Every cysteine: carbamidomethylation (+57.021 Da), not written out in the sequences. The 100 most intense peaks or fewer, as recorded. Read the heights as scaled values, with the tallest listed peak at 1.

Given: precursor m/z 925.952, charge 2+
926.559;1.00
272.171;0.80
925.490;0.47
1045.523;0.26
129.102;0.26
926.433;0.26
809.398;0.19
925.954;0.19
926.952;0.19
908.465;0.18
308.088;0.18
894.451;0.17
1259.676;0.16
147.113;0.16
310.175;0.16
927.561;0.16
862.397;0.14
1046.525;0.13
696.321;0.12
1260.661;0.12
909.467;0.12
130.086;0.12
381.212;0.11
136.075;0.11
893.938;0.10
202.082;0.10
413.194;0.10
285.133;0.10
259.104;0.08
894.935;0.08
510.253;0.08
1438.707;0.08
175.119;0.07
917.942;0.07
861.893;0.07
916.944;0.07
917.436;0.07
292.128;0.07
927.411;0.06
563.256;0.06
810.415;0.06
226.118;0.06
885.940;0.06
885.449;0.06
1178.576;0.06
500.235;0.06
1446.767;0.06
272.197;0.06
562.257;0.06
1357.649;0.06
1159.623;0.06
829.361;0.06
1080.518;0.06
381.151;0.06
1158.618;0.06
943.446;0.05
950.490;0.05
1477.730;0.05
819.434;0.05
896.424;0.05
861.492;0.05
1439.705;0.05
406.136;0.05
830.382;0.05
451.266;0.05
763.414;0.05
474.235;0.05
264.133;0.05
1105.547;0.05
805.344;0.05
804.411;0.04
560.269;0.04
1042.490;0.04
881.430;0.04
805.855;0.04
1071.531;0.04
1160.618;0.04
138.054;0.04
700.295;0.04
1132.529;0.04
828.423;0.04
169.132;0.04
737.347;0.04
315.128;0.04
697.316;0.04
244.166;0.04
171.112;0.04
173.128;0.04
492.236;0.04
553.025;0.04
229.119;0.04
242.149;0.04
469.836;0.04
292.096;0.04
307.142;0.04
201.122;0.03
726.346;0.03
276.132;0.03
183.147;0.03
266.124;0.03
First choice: NSGM[Oxidation]SVTLHVLGEEAYK (confidence 99%)
Modified residues: oxidation on M4
Monoisotopic mass: 1849.8880 Da
Matched intensity: 31%
Protein's organism: Danio rerio
Measured neutral mass: 1849.889 Da
Explained peaks: y1-H2O = 129.102, y1-NH3 = 130.086, immonium Y = 136.075, y1 = 147.113, b2 = 202.082, b3 = 259.104, internal-SGM[Oxidation] = 292.096, y2 = 310.175, y3 = 381.212, b4 = 406.136, internal-VTLH = 451.266, y4-H2O = 492.236, y4 = 510.253, y6 = 696.321, y7 = 809.398, y8 = 908.465, y8 isotope = 909.467, parent-H2O^2+ = 916.944, parent^2+ = 925.954, b9 = 943.446, b10 = 1042.490, y9 = 1045.523, y9 isotope = 1046.525, y10 = 1158.618, y10 isotope = 1159.623, y10 2nd isotope = 1160.618, y11 = 1259.676, b15-CH4SO = 1477.730

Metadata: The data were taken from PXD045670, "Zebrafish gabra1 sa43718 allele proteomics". The material is from Danio rerio. Experimental condition: material: whole brain homogenate. Peptides were produced with trypsin as the protease. Spectrometer: Q Exactive.